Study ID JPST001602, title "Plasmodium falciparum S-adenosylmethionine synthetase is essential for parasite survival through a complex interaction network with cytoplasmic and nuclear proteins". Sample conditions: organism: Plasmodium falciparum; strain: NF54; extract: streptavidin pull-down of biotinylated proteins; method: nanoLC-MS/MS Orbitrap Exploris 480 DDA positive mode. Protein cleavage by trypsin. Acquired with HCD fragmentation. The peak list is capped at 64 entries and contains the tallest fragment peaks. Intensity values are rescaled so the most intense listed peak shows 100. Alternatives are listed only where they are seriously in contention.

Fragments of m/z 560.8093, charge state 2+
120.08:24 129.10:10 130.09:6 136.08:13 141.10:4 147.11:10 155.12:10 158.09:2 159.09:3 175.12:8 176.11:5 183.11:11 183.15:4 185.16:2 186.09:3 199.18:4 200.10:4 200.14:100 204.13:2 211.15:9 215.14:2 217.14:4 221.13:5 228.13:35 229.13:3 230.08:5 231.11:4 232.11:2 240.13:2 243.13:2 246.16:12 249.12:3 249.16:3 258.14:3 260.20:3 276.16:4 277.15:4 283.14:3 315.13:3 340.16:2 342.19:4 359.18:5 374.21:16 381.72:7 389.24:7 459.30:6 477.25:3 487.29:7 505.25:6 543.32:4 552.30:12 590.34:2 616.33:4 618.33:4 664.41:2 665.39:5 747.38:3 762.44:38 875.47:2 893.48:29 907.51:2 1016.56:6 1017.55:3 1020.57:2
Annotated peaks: {"147.11": "y1", "276.16": "y2", "389.24": "y3", "552.30": "y4", "665.39": "y5", "762.44": "y6", "381.72": "y6²⁺", "893.48": "y7", "228.13": "b2", "359.18": "b3", "129.10": "y1-H2O", "130.09": "y1-NH3", "258.14": "y2-H2O", "875.47": "y7-H2O", "200.14": "a2", "183.15": "int(PL-CO)", "211.15": "int(PL)", "215.14": "int(IE-CO)", "243.13": "int(IE)", "249.16": "int(LY-CO)", "277.15": "int(LY)", "342.19": "int(IMP)", "374.21": "int(PLY)", "487.29": "int(PLYI)", "505.25": "int(MPLY)", "616.33": "int(PLYIE)", "136.08": "Y immonium"}
Candidate sequences:
1. NIMPLYIEK | very strong, 99%
Modified residues: none; Precursor mass error: +3.8 ppm; Bonds covered: 7 of 8; Neutral mass: 1119.604 Da; Order not shown by the fragments: N1-I2